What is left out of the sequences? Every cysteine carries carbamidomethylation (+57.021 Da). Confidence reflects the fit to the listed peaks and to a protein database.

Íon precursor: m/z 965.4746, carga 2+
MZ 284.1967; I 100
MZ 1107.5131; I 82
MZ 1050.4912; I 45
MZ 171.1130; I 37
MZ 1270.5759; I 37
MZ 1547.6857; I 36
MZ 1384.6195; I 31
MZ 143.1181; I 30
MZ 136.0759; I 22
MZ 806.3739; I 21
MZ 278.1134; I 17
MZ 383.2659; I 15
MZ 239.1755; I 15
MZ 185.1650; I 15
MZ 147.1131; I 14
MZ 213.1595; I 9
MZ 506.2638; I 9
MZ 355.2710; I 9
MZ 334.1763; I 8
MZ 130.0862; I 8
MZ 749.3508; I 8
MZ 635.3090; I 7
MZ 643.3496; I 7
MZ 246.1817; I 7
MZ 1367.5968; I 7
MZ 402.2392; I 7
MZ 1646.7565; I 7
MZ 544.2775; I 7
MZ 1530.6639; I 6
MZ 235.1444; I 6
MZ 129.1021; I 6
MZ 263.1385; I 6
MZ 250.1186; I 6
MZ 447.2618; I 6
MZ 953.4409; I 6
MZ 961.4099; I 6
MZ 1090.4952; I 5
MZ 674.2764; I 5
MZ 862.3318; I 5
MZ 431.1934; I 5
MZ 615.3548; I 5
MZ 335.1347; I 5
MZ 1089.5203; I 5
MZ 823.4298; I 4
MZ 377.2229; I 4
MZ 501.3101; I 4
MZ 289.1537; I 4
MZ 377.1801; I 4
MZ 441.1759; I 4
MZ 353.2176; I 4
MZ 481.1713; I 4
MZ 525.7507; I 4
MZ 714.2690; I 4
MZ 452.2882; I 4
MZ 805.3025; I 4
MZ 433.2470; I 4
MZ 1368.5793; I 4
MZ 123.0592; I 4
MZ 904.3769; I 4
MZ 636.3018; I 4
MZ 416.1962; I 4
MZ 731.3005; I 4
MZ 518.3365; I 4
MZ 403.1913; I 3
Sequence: GILVYNYGPFGNEEMVK [very high]
PTMs: none
Elemental formula: C89H132N20O26S
Calculated mass: 1928.9342 Da
Bonds covered: 15 of 16
Neutral mass: 1928.935 Da
Matched peaks:
  147.11 y1
  246.18 y2
  377.22 y3
  506.26 y4
  635.31 y5
  749.35 y6
  806.37 y7
  953.44 y8
  1050.49 y9
  525.75 y9²⁺
  1107.51 y10
  1270.58 y11
  1384.62 y12
  1547.69 y13
  1646.76 y14
  171.11 b2
  284.20 b3
  383.27 b4
  823.43 b7
  129.10 y1-H2O
  130.09 y1-NH3
  1090.50 y10-NH3
  1367.60 y12-NH3
  1530.66 y13-NH3
  643.35 b6-NH3
  143.12 a2
  355.27 a4
  185.17 internal LV-CO
  213.16 internal LV
  235.14 internal VY-CO
  250.12 internal YN-CO
  263.14 internal VY
  278.11 internal YN
  335.13 internal NYG
  377.18 internal VYN
  416.20 internal PFGN
  441.18 internal YNY
  674.28 internal PFGNEE
  136.08 Imm-Y

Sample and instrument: Sample details: organism: Metallosphaera javensis; material: whole cells; treatment: none (host monoculture). Peptides were produced with trypsin as the protease. Recorded with HCD fragmentation (instrument: Orbitrap Exploris 480).